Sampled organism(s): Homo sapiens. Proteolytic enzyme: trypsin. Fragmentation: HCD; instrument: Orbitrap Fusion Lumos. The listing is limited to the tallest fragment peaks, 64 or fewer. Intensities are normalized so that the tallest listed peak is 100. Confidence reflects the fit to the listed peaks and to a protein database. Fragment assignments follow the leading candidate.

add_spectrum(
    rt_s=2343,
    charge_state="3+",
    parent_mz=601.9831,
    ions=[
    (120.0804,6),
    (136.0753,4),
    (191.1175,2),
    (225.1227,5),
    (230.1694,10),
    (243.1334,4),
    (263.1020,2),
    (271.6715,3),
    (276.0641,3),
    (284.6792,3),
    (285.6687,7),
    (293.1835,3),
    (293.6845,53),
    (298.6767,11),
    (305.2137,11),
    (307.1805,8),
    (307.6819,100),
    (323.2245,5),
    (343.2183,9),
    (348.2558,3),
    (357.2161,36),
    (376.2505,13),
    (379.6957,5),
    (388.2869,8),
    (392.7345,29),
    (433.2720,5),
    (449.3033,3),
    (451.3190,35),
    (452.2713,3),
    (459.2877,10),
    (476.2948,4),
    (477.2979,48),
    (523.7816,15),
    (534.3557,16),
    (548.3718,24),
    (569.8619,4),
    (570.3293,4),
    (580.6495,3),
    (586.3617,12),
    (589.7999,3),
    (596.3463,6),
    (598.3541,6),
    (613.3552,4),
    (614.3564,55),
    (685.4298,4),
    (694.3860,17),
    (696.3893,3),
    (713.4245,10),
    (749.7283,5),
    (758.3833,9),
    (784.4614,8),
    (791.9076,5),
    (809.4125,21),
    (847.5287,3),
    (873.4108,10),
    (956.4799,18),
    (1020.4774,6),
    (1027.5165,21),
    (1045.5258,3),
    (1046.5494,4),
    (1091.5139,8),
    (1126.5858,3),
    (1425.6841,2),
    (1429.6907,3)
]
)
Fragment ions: {"451.32": "y1 +K[TMTpro]", "598.35": "y2 +M[Oxidation]", "758.38": "y3 +C[Carbamidomethyl]", "379.70": "y3++", "873.41": "y4 +D", "1020.48": "y5 +F", "1091.51": "y6 +A", "376.25": "b1 +[TMTpro]-A", "477.30": "b2 +T", "614.36": "b3 +H", "307.68": "b3++", "713.42": "b4 +V", "357.22": "b4++", "784.46": "b5 +A", "392.73": "b5++", "1046.55": "b7 +FD", "523.78": "b7++", "534.36": "y2-CH4SO", "694.39": "y3-CH4SO", "809.41": "y4-CH4SO", "956.48": "y5-CH4SO", "1027.52": "y6-CH4SO", "1126.59": "y7-CH4SO", "459.29": "b2-H2O", "596.35": "b3-H2O", "298.68": "b3-H2O++", "348.26": "a1", "449.30": "a2", "586.36": "a3", "685.43": "a4", "580.65": "parent-CH4SO+++", "263.10": "internal FD", "276.06": "internal DC[Carbamidomethyl]", "120.08": "immonium F", "305.21": "tag ion"}
Hits:
- [TMTpro]-ATHVAFDC[Carbamidomethyl]M[Oxidation]K[TMTpro] (prob. 0.99)
Modifications: a TMTpro tag on the N-terminus, carbamidomethylation on C8, oxidation on M9 and a TMTpro tag on K10; Protein's organism: Homo sapiens; Order taken from the database: none